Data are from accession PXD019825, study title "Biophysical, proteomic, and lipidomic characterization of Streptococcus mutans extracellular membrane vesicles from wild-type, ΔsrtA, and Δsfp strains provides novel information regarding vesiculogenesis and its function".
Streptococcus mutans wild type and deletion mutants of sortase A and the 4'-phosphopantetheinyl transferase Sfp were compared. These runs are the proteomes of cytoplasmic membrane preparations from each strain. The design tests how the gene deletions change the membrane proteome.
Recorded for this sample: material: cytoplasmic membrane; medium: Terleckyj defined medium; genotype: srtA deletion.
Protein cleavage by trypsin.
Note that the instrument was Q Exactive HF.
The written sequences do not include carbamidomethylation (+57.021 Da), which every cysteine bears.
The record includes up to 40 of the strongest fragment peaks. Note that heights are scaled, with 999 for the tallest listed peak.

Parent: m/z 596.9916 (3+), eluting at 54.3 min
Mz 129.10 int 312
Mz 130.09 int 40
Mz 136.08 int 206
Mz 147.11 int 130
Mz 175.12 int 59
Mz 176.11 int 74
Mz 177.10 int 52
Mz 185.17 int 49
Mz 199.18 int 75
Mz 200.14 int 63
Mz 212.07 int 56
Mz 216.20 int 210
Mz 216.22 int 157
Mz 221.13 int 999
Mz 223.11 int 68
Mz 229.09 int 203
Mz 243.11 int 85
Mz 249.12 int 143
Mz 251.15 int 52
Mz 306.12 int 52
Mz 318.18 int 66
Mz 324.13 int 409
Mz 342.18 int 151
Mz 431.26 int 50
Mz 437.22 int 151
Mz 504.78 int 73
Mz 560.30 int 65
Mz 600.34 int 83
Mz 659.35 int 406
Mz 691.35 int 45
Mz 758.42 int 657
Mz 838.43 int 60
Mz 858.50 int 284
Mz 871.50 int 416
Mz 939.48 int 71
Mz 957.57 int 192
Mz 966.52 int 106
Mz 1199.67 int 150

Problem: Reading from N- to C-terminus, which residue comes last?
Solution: Lysine (K)

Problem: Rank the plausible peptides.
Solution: TFNNINQVGLKELGNK, 99%

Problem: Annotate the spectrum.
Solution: 129.10 = y1-H2O, 130.09 = y1-NH3, 147.11 = y1, 221.13 = a2, 249.12 = b2, 318.18 = y3, 342.18 = internal NNI, 431.26 = y4, 560.30 = y5, 600.34 = y11++, 858.50 = y8, 957.57 = y9, 1199.67 = y11